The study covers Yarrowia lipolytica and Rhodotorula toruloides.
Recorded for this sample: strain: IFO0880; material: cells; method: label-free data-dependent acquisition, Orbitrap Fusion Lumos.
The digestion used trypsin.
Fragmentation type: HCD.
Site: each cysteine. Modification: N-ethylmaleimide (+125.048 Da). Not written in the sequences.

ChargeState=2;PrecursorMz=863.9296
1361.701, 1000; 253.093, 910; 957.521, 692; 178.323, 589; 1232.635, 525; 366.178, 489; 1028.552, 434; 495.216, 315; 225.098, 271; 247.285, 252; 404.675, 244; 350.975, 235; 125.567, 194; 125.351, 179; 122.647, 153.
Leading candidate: DHIEGFAPEVAWVTR (prob. 0.90)
Chemical formula: C79H115N21O23
Matched intensity: 72%
Cleavages seen: 5 of 14
Precursor neutral mass: 1725.845 Da
Residues whose order the peaks leave open: D1-H2, G5-F6, P8-R15
Matched peaks:
957.52  y8
1028.55  y9
1232.64  y11
1361.70  y12
253.09  b2
366.18  b3
495.22  b4
225.10  a2